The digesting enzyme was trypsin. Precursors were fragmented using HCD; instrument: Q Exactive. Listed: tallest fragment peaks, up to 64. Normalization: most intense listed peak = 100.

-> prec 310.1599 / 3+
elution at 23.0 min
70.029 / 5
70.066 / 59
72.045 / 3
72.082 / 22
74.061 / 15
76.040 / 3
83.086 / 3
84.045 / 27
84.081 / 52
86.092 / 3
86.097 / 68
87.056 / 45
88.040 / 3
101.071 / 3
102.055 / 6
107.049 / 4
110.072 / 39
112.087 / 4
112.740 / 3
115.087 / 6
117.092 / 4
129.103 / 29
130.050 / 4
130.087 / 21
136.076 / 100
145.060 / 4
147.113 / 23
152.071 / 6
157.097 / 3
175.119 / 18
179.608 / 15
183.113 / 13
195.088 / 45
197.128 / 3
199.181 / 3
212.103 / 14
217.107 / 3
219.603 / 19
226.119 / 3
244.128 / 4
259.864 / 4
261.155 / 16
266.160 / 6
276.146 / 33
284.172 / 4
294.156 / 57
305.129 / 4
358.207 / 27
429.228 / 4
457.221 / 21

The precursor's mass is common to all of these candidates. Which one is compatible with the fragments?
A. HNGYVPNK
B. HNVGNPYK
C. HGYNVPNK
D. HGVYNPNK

The answer is D. b and y ions matched to peaks: 5 for A, 2 for B, 6 for C and 8 for D.

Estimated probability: 99%
Matched peaks: immonium Y at 136.076 | immonium P at 70.066 | b3 at 294.156 | immonium K-NH3 at 84.081 | b2 at 195.088 | immonium N at 87.056 | immonium H at 110.072 | b3-H2O at 276.146 | y1-H2O at 129.103 | y3 at 358.207 | y1 at 147.113 | immonium V at 72.082 | y1-NH3 at 130.087 | b4 at 457.221 | y2 at 261.155 | y3++ at 179.608 | y1++ at 74.061 | internal NP at 212.103 | a3 at 266.160 | y2-NH3 at 244.128 | a4 at 429.228 | internal GV at 157.097